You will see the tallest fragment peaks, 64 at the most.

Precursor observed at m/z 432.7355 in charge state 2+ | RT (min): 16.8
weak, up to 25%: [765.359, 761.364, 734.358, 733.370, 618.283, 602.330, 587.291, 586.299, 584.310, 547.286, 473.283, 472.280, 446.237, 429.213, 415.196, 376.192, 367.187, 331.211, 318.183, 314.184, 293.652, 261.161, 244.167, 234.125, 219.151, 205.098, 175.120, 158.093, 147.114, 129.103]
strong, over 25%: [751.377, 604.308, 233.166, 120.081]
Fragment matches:
ion	m/z
imm(F)	120.081
y1-NH3	158.093
y1	175.120
internal FG	205.098
a2	233.166
b2	261.161
y6-H2O++	293.652
y3-NH3	314.184
b3	318.183
y3	331.211
y7-H2O++	367.187
y7++	376.192
y4-NH3	429.213
y4	446.237
y5	547.286
y6-H2O	586.299
y6	604.308
y7-H2O	733.370
y7	751.377
Proposed peptide: LFGTDGVR, probability 99%
Formula: C38H61N11O12 | Theoretical neutral mass: 863.4501 Da | Mass error: +7.3 ppm | Bonds covered: 6 of 7 | Source protein: Phosphoglucosamine mutase (glmM, A0A8S0WEQ4) | Location: 4-11 | Stretches of unproven order: G6-V7

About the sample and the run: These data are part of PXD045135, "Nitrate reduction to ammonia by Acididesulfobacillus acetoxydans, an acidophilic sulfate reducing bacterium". Organism of origin: Acididesulfobacillus acetoxydans. Conditions of this sample: strain: DSM 29876; material: cells; medium: anoxic basal medium with glycerol and yeast extract; time: mid-exponential phase; treatment: nitrate as electron acceptor (20 mM nitrate). For digestion, trypsin was used. Fragmentation by HCD; spectra measured on Orbitrap Exploris 480.